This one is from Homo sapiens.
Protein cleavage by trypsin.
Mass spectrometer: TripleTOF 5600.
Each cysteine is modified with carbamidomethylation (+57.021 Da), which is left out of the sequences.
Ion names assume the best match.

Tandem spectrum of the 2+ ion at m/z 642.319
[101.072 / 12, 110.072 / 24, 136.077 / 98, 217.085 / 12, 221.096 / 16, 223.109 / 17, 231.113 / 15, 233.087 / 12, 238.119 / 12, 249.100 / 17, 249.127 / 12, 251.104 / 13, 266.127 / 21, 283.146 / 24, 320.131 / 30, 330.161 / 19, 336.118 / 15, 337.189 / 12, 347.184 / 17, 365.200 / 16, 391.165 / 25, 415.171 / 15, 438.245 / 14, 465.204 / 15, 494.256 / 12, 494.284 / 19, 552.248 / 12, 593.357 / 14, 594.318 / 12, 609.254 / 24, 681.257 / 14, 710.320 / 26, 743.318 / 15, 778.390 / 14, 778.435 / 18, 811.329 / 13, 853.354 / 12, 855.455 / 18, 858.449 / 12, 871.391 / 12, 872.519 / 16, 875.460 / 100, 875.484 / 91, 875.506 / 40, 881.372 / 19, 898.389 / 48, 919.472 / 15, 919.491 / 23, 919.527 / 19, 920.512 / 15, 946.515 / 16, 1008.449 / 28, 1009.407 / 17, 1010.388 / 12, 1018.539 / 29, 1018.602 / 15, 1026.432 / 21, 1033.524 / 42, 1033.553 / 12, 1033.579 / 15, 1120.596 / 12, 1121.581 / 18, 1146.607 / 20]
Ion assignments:
y4	494.284
y5 +V	593.357
y7 +NA	778.435
y8 +P	875.484
y8++	438.245
y9 +A	946.515
y10 +S	1033.553
y11 +S	1120.596
b2 +YS	251.104
y8-NH3	858.449
b3-H2O	320.131
b4-H2O	391.165
a2	223.109
Y immonium	136.077
Proposed sequence: YSSAPNAVAFTR
Probability correct: 0.90
PTMs: none; Explained intensity: 28%; Bond coverage: 7 of 11; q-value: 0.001; Source protein: Ras-specific guanine nucleotide-releasing factor RalGPS2 (RALGPS2, Q86X27); Protein positions: 84-95; Species: Homo sapiens; Order not fixed by the main ion series: N6-A7, A9-R12